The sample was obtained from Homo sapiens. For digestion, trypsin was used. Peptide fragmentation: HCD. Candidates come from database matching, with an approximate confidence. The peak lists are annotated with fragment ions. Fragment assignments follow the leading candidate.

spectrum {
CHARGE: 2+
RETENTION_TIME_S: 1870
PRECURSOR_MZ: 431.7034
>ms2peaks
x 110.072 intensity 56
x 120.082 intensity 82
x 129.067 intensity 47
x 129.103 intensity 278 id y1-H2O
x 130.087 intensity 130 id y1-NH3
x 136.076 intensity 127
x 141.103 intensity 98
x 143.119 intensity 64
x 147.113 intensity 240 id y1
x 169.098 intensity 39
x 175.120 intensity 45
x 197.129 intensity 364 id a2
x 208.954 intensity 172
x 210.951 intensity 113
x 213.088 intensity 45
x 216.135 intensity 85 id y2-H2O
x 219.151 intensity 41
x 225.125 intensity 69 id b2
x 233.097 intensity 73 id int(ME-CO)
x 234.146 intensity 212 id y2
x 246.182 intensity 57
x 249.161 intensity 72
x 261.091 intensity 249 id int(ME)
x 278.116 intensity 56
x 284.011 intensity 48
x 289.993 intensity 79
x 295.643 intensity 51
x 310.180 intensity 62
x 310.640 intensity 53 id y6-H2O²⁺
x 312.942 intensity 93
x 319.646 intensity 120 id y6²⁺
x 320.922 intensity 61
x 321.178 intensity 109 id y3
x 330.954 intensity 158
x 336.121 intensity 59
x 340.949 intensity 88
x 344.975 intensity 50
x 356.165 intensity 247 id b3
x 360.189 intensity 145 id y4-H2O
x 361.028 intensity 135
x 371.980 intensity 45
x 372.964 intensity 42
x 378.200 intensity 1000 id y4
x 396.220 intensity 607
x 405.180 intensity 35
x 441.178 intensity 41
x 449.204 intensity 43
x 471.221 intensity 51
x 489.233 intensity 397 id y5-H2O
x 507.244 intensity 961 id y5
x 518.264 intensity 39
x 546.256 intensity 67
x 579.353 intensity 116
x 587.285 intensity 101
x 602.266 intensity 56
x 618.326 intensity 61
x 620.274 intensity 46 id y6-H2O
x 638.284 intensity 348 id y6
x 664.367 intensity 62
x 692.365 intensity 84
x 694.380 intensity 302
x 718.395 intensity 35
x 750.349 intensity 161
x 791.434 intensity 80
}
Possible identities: {"[Gln->pyro-Glu]-QLMEGSSK": "99%"}
Modified residues: cyclisation to pyroglutamate on the N-terminus; Precursor mass error: +2.3 ppm; Matched intensity: 56%; Source protein: 3-hydroxyisobutyryl-CoA hydrolase, mitochondrial (HIBCH, Q6NVY1); Protein positions: 313-320; Observed mass: 861.392 Da; Stretches of unproven order: Q1-L2